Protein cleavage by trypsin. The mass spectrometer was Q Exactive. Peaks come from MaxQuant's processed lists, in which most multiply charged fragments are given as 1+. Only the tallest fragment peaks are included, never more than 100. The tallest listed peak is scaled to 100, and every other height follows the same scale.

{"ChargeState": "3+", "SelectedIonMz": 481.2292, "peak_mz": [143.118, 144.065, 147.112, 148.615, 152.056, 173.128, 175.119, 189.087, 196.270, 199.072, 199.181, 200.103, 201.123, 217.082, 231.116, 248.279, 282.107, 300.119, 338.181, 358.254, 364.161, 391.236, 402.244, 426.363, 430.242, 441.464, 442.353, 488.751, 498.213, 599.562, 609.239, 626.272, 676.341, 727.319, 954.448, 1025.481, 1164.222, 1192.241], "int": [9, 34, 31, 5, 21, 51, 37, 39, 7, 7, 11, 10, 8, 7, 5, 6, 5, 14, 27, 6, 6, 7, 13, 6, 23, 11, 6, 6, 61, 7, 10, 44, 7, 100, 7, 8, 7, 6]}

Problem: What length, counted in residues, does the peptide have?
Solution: Residues: 13.

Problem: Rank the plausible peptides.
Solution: DTTVAGAVTQC[Carbamidomethyl]YR
How sure: 99%
Alternative assignments: none in contention

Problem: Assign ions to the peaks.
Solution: 727.319 [y5], 498.213 [y3], 173.128 [int(TV-CO)], 626.272 [y4], 189.087 [a2], 175.119 [y1], 338.181 [y2], 300.119 [b3-H2O], 200.103 [int(AGA)], 609.239 [y4-NH3], 1025.481 [y9], 201.123 [int(TV)], 954.448 [y8], 217.082 [b2], 199.072 [b2-H2O], 364.161 [y5^2]

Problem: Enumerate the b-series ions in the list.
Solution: b2.

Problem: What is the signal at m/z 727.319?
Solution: m/z 727.319 is identified as y5, representing the last 5 residues (TQCYR), charge 1+.

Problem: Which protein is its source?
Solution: Large ribosomal subunit protein eL20 (rpl-18A, O44480), residues 102 to 114.

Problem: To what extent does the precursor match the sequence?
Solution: Computed m/z 481.2295, giving -0.7 ppm error.